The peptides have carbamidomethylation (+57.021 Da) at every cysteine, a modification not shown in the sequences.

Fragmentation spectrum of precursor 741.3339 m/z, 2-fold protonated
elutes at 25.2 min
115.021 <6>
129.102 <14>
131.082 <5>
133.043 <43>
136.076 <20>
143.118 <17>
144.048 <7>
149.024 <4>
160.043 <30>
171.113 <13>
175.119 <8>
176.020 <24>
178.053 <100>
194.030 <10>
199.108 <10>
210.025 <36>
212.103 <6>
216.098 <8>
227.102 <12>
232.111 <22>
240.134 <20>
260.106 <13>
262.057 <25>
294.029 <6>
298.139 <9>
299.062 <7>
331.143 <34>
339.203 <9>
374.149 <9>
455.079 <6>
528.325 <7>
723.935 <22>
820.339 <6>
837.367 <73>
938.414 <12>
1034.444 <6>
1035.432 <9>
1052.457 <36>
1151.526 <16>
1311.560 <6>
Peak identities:
y1 175.119
y7 837.367
y8 938.414
y9 1052.457
y10 1151.526
y11 1311.560
b2 171.113
b3 331.143
y7-NH3 820.339
y9-H2O 1034.444
y9-NH3 1035.432
a2 143.118
internal PGG 212.103
internal CVN 374.149
imm. C(cam) 133.043
imm. Y 136.076
Ranked matches:
1) AVCVNTPGGYQCR	confident
Molecular formula: C60H96N20O20S2 | Backbone bonds with an ion: 6 of 12 | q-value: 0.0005 | Precursor neutral mass: 1480.653 Da | Order taken from the database: A1-V2, P7-C12

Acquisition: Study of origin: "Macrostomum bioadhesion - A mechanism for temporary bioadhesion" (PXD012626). Source species: Macrostomum lignano. Recorded for this sample: strain: DV1; material: adhesive footprints. Proteins were subjected to digestion with trypsin. Recorded with HCD fragmentation (instrument: Q Exactive).